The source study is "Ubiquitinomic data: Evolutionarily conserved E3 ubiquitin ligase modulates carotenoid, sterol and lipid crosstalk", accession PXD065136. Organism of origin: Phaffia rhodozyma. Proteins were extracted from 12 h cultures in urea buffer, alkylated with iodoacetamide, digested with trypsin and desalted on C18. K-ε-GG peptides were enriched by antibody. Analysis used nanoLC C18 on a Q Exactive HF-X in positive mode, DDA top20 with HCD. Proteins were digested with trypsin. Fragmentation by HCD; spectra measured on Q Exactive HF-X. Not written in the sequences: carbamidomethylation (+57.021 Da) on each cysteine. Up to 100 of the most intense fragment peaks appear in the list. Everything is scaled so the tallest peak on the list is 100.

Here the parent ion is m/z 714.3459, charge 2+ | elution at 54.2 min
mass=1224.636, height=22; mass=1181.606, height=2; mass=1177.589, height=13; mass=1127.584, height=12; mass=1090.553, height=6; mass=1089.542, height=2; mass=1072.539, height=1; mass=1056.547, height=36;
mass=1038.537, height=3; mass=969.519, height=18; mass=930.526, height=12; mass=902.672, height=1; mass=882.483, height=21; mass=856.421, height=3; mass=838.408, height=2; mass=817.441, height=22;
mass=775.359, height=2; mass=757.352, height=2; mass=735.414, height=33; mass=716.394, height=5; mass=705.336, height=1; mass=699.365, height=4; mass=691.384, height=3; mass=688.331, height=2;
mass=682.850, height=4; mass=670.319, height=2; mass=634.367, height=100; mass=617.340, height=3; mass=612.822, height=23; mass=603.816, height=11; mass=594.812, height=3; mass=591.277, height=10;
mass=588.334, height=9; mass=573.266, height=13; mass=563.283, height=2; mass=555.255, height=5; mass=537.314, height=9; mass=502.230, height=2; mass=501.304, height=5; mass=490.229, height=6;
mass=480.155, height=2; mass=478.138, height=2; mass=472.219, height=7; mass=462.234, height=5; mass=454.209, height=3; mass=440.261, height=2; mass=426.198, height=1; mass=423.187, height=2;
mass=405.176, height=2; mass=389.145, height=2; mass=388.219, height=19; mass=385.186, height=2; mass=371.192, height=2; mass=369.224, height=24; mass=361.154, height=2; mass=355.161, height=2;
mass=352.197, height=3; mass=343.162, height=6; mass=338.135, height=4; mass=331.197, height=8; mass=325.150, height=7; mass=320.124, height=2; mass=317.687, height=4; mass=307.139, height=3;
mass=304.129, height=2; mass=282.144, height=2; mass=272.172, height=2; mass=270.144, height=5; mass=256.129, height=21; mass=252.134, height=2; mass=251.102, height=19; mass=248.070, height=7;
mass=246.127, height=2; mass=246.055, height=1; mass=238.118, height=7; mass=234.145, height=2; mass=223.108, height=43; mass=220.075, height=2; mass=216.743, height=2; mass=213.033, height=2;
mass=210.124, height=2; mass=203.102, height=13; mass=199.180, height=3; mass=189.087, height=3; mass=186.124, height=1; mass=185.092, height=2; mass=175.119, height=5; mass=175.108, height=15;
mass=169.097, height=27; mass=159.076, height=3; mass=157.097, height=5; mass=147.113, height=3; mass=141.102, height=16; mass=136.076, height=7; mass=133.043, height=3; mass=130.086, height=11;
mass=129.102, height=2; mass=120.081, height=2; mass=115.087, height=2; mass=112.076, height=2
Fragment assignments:
129.10: y1-H2O
130.09: y1-NH3
133.04: immonium C(cam)
136.08: immonium Y
147.11: y1
223.11: a2
234.15: y2
251.10: b2
320.12: b3-H2O
331.20: y3
338.14: b3
361.15: int SCL
371.19: y4-NH3
388.22: y4
480.16: b4-H2O
501.30: y5
588.33: y6
699.37: y7-NH3
705.34: prec-H2O++
716.39: y7
817.44: y8
930.53: y9
1072.54: y10-H2O
1090.55: y10
1177.59: y11
Proposed peptide: SYSCLTQSLGPSK
Probability correct: 99%
Also possible: none
Modifications: only the fixed ones
Calculated monoisotopic mass: 1426.6762 Da
Precursor mass error: +0.7 ppm
Explained intensity: 26%
Bond coverage: 11 of 12
Organism: Phaffia rhodozyma
Observed mass: 1426.677 Da
Apparently also in the isolation window: TTPASSFTPPAPPR/2 at m/z 713.87, with y1 175.12, b2 203.10, y2 272.17, y3 369.22, y4 440.26, y5 537.31, y6 634.37, y7 735.41, y8 882.48, y9 969.52, y10 1056.55, y11 1127.58, y12 1224.64